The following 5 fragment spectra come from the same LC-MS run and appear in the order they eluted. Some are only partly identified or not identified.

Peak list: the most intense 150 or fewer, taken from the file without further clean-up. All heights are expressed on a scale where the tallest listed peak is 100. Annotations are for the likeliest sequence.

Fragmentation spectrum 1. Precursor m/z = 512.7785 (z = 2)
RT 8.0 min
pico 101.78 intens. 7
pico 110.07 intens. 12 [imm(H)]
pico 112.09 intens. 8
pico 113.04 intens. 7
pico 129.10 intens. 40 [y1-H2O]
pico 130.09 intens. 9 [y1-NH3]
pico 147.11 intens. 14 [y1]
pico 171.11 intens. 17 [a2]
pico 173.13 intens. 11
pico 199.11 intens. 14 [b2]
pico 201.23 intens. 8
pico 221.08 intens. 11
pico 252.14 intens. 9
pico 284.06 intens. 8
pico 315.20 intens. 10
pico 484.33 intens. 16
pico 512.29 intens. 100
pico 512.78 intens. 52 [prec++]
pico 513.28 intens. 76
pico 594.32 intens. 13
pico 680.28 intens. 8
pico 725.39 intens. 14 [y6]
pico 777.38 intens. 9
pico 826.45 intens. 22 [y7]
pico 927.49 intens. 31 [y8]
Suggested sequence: PTTAQEIHK (0.90)

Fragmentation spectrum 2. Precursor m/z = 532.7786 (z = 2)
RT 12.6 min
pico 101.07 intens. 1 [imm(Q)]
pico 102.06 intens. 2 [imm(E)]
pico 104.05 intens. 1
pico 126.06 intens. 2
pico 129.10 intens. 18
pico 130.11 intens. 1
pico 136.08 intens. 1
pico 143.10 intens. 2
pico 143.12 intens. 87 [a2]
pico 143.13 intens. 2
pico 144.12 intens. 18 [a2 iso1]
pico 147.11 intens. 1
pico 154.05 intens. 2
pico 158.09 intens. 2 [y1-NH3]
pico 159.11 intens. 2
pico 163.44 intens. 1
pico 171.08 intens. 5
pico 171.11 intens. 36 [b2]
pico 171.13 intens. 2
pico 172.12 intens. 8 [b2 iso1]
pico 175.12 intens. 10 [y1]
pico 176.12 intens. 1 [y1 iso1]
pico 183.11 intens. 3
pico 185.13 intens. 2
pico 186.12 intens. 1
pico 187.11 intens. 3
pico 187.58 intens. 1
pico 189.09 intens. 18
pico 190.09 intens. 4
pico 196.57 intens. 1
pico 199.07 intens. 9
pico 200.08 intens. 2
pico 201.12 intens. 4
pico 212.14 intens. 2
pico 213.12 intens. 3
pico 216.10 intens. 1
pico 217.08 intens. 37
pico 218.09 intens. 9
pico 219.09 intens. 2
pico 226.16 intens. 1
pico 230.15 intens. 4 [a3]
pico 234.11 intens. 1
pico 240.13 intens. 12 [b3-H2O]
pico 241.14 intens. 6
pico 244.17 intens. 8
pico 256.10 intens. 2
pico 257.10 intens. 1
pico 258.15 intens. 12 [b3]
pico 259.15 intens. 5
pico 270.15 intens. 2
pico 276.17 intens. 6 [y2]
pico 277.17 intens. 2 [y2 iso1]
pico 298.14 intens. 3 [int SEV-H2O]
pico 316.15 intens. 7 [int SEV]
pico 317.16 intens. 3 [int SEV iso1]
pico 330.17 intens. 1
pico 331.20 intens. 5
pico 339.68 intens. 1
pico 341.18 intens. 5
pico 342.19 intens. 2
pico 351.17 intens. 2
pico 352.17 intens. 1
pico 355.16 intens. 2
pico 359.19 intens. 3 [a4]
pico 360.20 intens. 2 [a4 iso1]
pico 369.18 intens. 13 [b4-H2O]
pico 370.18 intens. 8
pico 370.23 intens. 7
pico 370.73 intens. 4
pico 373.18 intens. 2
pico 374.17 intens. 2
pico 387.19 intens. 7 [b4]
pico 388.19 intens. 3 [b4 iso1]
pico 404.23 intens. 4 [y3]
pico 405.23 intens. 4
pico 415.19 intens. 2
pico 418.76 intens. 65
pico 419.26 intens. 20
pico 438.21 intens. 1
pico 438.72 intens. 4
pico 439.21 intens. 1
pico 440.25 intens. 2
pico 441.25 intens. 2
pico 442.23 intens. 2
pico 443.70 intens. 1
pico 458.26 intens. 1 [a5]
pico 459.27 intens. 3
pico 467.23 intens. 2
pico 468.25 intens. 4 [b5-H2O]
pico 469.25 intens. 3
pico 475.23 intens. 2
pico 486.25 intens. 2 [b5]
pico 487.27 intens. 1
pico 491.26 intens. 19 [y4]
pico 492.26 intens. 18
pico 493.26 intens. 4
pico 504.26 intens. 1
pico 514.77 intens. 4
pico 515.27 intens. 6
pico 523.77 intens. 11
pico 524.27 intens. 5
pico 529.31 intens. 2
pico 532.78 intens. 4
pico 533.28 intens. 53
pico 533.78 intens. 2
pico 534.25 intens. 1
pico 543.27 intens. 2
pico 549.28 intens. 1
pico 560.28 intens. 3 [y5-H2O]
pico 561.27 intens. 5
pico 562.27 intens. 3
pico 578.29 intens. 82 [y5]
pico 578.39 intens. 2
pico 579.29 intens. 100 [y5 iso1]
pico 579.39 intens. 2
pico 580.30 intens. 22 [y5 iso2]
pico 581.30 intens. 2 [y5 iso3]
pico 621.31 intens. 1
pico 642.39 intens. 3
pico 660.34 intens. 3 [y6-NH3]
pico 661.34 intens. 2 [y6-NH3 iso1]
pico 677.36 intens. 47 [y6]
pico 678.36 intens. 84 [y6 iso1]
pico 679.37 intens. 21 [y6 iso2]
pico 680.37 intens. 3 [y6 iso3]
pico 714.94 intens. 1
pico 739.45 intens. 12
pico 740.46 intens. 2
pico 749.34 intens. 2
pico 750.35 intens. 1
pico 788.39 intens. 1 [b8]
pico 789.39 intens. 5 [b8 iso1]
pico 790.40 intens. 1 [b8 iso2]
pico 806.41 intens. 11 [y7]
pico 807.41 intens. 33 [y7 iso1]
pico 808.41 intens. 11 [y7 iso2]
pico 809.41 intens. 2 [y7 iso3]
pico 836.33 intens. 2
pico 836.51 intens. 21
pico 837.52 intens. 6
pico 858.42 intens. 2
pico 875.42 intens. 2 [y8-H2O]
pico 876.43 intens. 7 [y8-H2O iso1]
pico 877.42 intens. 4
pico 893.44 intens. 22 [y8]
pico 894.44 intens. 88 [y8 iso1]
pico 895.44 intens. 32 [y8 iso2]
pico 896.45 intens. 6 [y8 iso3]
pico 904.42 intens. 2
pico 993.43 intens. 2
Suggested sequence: GLSEVSSQTR as its M+1 isotope (0.90)
Likely also present: TKPPLGTPVR/2 at m/z 533.33, with y5 529.31, y6 642.39, y7 739.45, y8 836.51

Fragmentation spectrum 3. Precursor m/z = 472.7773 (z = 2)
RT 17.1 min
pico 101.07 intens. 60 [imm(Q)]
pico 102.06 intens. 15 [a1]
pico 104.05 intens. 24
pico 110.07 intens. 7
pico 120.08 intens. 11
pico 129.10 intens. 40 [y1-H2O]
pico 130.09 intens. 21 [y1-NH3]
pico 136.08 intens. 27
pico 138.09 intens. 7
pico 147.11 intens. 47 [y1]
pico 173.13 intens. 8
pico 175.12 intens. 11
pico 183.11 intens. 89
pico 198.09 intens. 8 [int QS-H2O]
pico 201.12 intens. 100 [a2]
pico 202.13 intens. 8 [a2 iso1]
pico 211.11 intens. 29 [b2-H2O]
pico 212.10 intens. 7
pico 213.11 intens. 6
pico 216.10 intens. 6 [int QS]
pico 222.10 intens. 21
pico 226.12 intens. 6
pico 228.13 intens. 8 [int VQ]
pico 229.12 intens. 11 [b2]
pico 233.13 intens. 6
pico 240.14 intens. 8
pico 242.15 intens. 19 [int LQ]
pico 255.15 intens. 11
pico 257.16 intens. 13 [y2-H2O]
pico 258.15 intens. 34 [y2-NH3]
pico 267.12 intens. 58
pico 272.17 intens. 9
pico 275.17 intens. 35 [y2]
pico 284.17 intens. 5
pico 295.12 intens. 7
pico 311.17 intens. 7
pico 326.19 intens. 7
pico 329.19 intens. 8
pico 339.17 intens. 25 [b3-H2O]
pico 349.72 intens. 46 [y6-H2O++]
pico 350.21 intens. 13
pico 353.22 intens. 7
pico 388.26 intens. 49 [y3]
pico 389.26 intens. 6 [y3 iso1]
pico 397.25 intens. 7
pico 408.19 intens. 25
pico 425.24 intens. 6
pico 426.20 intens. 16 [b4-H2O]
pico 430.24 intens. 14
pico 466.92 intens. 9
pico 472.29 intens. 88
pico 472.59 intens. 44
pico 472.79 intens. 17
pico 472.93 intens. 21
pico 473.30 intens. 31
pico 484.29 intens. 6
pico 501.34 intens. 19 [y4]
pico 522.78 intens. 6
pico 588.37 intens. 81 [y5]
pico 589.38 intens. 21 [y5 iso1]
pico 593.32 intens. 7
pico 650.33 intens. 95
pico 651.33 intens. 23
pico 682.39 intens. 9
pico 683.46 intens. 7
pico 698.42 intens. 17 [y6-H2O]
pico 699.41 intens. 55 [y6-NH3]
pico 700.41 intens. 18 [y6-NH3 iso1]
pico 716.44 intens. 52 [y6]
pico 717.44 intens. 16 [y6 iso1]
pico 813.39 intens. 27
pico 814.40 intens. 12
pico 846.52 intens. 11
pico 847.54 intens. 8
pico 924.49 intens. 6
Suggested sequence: EVQSILQK (0.99)

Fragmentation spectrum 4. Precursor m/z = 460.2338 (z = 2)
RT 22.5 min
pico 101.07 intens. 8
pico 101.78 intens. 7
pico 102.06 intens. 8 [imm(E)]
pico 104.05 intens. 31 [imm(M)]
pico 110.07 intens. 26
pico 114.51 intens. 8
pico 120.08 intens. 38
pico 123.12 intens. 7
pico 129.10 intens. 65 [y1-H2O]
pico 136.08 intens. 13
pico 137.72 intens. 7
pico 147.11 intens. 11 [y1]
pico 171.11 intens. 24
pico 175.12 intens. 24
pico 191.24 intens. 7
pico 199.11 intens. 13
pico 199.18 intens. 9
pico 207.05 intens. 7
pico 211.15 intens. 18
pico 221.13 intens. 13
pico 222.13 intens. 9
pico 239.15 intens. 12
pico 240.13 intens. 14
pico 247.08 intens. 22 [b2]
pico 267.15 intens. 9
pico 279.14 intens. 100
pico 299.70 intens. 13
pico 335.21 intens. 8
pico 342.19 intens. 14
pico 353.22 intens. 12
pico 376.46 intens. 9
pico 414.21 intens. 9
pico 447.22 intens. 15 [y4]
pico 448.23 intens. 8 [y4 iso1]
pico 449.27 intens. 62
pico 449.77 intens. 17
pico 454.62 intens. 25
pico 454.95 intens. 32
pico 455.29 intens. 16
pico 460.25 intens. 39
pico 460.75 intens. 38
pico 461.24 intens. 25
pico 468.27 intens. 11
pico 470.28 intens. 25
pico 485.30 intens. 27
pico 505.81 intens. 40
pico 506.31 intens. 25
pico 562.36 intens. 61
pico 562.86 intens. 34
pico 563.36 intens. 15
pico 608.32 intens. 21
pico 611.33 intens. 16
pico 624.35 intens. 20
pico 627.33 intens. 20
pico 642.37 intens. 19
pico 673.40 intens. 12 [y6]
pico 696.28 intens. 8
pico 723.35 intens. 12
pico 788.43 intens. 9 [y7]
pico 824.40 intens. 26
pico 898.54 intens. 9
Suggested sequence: MDLLGNEK (0.70)

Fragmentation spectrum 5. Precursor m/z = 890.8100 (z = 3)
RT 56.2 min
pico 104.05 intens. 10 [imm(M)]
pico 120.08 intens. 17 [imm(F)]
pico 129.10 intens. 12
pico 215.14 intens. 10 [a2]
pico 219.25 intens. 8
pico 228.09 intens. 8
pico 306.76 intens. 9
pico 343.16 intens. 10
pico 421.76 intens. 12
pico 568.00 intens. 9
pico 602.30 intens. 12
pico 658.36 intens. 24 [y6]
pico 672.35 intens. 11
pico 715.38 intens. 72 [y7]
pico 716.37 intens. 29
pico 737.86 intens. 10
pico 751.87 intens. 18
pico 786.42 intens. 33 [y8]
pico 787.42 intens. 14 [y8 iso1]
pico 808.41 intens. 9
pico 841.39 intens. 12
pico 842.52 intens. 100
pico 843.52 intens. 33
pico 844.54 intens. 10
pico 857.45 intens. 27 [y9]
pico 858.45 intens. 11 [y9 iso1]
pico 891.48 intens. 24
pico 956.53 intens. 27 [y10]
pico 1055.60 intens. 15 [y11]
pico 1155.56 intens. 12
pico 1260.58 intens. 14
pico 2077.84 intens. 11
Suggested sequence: EIMGLSDPALAGFEAIVVAAGPLASDR (0.90)

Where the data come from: Label-free proteomics of sulfate-reducing bacteria grown on different alcohols as electron donors, with lactate as a non-alcohol control, to identify the alcohol dehydrogenases and aldehyde oxidoreductases used. Desulfofundulus kuznetsovii TPOSR was grown on methanol, ethanol, propanediols, butanol, pentanol and heptanol, with and without cobalt and vitamin B12. Desulfofundulus australicum and Solidesulfovibrio carbinolicus were grown on methanol, ethanol and lactate, in biological triplicates. The sample: material: cells; genotype: wild type; treatment: electron donor: methanol; dose: 20 mM; medium: sulfate basal medium with cobalt and vitamin B12; time: mid-exponential phase. The peptides result from digestion with trypsin. The mass spectrometer used was Orbitrap Exploris 480, with HCD as the fragmentation method.